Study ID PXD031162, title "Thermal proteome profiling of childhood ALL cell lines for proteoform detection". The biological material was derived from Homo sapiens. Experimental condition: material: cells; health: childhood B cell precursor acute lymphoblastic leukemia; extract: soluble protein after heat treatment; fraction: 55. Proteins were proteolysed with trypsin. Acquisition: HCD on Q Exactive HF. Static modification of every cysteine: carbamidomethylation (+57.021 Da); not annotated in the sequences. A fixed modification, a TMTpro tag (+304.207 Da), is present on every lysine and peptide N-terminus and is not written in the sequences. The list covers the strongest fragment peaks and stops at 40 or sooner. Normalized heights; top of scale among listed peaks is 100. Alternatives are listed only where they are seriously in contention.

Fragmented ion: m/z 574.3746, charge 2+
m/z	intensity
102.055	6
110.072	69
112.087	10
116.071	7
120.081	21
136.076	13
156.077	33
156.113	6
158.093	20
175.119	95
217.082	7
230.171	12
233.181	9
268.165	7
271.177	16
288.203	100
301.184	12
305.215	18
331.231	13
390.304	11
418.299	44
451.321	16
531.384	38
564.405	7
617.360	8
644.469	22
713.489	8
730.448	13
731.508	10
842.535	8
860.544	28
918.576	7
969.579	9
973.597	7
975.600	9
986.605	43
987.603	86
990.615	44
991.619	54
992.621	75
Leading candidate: LIISELR
Probability correct: 0.99
Close rivals: none found
Calculated mass: 1146.7297 Da
Error: +4.3 ppm
Matched intensity: 44%
Backbone bonds with an ion: 5 of 6
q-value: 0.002
Neutral mass: 1146.735 Da
Order taken from the database: S4-E5
Labelled peaks:
ion	m/z
immonium E	102.06
immonium R-NH3	112.09
y1-NH3+	158.09
y1+	175.12
internal SE	217.08
y2-NH3+	271.18
y2+	288.20
tag ion	305.22
a1+	390.30
b1+	418.30
b2+	531.38
y5+	617.36
b3+	644.47
b4-H2O+	713.49
y6+	730.45
b5-H2O+	842.54
b5+	860.54